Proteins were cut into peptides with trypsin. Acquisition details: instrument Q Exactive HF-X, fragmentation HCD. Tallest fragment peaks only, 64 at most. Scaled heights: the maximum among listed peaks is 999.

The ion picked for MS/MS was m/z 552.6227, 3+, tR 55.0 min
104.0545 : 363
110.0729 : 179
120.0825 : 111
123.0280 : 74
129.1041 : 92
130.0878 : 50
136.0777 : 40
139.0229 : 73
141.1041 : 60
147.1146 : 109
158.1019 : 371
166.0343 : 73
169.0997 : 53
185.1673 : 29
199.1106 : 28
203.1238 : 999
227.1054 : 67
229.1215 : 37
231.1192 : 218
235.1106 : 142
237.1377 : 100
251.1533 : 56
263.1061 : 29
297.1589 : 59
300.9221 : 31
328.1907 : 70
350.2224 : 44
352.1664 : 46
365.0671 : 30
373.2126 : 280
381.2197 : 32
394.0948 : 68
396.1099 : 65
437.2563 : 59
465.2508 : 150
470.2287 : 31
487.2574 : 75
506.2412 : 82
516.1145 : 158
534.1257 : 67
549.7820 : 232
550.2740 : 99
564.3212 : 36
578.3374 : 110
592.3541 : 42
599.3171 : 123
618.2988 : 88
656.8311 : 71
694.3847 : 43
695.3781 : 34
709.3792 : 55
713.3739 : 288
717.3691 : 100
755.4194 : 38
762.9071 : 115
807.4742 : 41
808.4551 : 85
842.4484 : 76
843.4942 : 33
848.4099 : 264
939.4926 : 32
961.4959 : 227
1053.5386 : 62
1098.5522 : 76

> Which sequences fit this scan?
MVLDVHLMVMNPEK
Certainty: confident, 99%

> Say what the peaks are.
147.1146 is y1 +K, 373.2126 is y3 +PE, 487.2574 is y4 +N, 618.2988 is y5 +M, 717.3691 is y6 +V, 848.4099 is y7 +M, 961.4959 is y8 +L, 1098.5522 is y9 +H, 549.7820 is y9^2+, 599.3171 is y10^2+ +V, 656.8311 is y11^2+ +D, 713.3739 is y12^2+ +L, 762.9071 is y13^2+ +V, 231.1192 is b2 +MV, 808.4551 is b7, 939.4926 is b8 +M, 129.1041 is y1-H2O, 130.0878 is y1-NH3, 470.2287 is y4-NH3, 203.1238 is a2, 199.1106 is int(PE-CO), 227.1054 is int(PE), 229.1215 is int(LD), 237.1377 is int(VH), 251.1533 is int(HL), 328.1907 is int(VLD), 350.2224 is int(VHL), 352.1664 is int(DVH), 465.2508 is int(LDVH), 104.0545 is imm(M), 110.0729 is imm(H)

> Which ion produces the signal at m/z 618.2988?
m/z 618.2988 is assigned as y5, that is, the last 5 residues (MNPEK), charge 1+.

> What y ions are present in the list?
y1, y3, y4, y5, y6, y7, y8, y9, y10, y11, y12 and y13.

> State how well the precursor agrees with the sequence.
With a calculated m/z of 552.6154, the error comes to +13.1 ppm.